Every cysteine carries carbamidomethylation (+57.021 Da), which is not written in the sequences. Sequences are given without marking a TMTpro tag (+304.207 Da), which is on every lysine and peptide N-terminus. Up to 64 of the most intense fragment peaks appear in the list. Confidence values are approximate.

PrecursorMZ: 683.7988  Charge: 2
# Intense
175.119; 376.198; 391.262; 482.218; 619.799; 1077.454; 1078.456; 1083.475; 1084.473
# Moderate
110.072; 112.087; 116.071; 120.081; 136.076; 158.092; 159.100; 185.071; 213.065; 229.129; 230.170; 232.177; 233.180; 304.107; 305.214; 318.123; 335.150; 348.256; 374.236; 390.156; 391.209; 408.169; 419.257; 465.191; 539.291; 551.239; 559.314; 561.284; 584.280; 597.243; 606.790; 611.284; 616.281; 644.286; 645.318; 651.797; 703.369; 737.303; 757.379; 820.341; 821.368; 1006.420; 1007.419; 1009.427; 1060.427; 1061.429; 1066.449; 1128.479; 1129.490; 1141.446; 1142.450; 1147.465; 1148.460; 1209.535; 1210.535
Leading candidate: NM[+15.9949]GM[+15.9949]DFCR
Estimated confidence: 0.98
Mods: oxidation on M2 and oxidation on M4 | Intensity explained: 33% | Cleavages seen: 5 of 7 | Protein match: Procollagen-lysine,2-oxoglutarate 5-dioxygenase 2 (PLOD2, O00469) | Protein's organism: Homo sapiens | Precursor neutral mass: 1365.583 Da | Stretches of unproven order: M2-M4
Marked peaks: 175.119 is y1+, 335.150 is y2+, 482.218 is y3+, 597.243 is y4+, 419.257 is b1+, 158.092 is y1-NH3+, 318.123 is y2-NH3+, 465.191 is y3-NH3+, 737.303 is y6-CH4SO+, 559.314 is b3-CH4SO+, 1128.479 is b7-CH4SO+, 391.262 is a1+, 651.797 is precursor-CH4SO++, 112.087 is imm. R-NH3, 120.081 is imm. F, 305.214 is cleaved tag

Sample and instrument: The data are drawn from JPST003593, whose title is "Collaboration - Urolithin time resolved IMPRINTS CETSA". Sample organism: Homo sapiens. Recorded for this sample: strain: HEK293; material: cells; fraction: 2. Proteins were cut into peptides with trypsin. Instrument used: Q Exactive. Fragmentation used: HCD.